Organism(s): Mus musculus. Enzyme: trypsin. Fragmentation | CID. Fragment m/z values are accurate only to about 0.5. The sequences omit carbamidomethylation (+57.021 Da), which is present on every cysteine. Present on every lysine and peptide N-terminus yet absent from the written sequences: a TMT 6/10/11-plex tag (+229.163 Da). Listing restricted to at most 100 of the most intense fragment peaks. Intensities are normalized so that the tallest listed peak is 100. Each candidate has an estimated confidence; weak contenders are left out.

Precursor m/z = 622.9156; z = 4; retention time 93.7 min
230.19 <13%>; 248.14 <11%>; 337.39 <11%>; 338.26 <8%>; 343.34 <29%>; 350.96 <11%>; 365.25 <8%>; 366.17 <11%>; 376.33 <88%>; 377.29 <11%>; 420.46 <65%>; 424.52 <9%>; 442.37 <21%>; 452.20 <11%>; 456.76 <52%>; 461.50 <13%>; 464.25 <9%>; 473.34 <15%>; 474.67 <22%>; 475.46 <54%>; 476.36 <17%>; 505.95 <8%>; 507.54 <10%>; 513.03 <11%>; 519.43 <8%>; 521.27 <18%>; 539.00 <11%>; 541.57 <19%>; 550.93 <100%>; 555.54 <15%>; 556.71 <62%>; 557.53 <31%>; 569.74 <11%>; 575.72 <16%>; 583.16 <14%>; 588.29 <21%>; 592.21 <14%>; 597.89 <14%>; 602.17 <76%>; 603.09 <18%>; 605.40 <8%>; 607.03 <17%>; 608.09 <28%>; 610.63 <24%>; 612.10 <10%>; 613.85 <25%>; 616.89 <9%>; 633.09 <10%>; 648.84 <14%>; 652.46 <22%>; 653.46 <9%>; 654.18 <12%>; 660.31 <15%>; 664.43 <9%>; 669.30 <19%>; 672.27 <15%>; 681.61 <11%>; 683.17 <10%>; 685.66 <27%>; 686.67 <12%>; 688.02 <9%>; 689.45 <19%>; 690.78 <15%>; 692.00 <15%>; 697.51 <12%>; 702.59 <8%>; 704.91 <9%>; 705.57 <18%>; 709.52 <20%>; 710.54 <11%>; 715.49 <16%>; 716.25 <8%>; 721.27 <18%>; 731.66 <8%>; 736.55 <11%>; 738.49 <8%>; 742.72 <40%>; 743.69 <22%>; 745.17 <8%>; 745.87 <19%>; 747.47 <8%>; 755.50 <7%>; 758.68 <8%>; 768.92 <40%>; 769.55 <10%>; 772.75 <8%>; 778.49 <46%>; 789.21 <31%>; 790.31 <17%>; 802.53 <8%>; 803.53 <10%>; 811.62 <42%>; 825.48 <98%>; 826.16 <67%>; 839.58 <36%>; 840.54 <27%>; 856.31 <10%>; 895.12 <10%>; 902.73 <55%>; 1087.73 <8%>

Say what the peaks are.
y1 at 376.33 | y2 at 475.46 | y4 at 685.66 | y5 at 742.72 | y6 at 839.58 | y6++ at 420.46 | y10++ at 610.63 | y11++ at 789.21 | y13++ at 895.12 | b1 at 343.34 | b2++ at 350.96 | b4++ at 456.76 | b8++ at 768.92 | b9++ at 825.48 | b9+++ at 550.93 | b11++ at 902.73 | b7-H2O++ at 731.66 | y1 13C at 377.29 | y2 13C at 476.36 | y4 13C at 686.67 | y5 13C at 743.69

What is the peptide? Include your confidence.
IKPDKLPGLPGPLVK - 0.99

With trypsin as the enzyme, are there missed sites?
Number missed: 1, directly after K5.

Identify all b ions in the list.
b1, b2, b4, b8, b9 and b11.

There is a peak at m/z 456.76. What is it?
mz=456.76; ion=b4++; description=the first 4 residues (IKPD), charge 2+

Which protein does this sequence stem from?
Macrophage-expressed gene 1 protein (Mpeg1, A1L314), residues 314 to 328.